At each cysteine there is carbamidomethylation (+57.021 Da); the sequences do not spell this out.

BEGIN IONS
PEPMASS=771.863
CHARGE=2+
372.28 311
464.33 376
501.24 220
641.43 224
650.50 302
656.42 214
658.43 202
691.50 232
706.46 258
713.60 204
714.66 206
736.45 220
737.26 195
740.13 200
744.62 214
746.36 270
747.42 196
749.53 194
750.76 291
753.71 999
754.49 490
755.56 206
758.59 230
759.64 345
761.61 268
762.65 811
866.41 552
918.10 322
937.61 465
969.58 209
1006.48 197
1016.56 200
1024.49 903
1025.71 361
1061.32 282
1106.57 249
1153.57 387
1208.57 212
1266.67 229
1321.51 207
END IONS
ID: EM[Oxidation]LESACELFLGK
Probability correct: 0.99
Close rivals: none close
Modified residues: oxidation on M2
Chemical formula: C66H107N15O23S2
Explained intensity: 41%
Neutral mass: 1541.711 Da
Order not shown by the fragments: E1-M2, E8-L9, F10-K13
Matched peaks:
  1024.49 y9+
  762.65 precursor-H2O++
  866.41 y7+
  937.61 y8+
  1153.57 y10+
  464.33 y4+
  372.28 b3-H2O+
  706.46 y6+
  1266.67 y11+
  501.24 b4-H2O+
  1208.57 b10-H2O+
  1321.51 b11-H2O+
  1006.48 y9-H2O+

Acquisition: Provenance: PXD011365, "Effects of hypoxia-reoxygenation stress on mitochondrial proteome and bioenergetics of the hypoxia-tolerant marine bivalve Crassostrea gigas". In terms of species, the sample is from Magallana gigas. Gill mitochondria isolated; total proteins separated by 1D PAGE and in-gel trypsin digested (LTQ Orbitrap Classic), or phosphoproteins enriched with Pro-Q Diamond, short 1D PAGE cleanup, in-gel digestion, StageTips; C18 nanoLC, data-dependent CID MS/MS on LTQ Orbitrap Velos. Sample conditions: material: gill mitochondria; extract: phosphoprotein-enriched mitochondrial proteins. Digestion enzyme: trypsin. Expect fragment mass errors of up to 0.5 m/z.